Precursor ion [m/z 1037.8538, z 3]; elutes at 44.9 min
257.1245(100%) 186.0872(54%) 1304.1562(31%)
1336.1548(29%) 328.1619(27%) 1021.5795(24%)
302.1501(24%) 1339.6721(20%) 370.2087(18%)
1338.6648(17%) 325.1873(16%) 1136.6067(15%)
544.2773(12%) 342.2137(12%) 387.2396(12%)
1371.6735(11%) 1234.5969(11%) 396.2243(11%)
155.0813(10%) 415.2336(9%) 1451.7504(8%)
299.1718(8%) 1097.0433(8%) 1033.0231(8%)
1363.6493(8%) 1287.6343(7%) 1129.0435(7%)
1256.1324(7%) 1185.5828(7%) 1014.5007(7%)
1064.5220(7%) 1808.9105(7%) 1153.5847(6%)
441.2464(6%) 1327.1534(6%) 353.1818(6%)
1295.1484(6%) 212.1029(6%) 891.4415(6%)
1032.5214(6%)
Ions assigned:
y8	1021.5795
y9 +D	1136.6067
y11 +SD	1338.6648
y12 +L	1451.7504
y15 +TQQ	1808.9105
y18++ +TAM[+15.9949]	1064.5220
y19++ +E	1129.0435
y20++ +I	1185.5828
y22++ +GF	1287.6343
y23++ +P	1336.1548
y24++ +A	1371.6735
b2 +AN	186.0872
b3 +A	257.1245
b4 +I	370.2087
b5 +A	441.2464
y10-NH3	1234.5969
y18-CH4SO++	1032.5214
y19-CH4SO++	1097.0433
y20-CH4SO++	1153.5847
y23-CH4SO++	1304.1562
y23-H2O++	1327.1534
y24-CH4SO++	1339.6721
b4-NH3	353.1818
a4	342.2137
internal PG	155.0813
internal NAI	299.1718
internal PGF	302.1501
internal PGFI	415.2336
internal PGFIE	544.2773
y18-CH4SO++ isotope	1033.0231
Sequence: ANAIAPGFIETAM[+15.9949]TQQLSDDIRKEW[+3.9949]ASK (prob. 35%)

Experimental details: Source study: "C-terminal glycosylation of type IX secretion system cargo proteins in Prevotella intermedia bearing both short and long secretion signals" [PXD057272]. In terms of species, the sample is from Prevotella intermedia ATCC 25611 = DSM 20706. Sample conditions: strain: ATCC 25611; medium: brain-heart infusion and tryptic soy broth with hemin, vitamin K and cysteine; time: 24 h growth. The proteins had been digested by trypsin. Acquired on Orbitrap Fusion Lumos.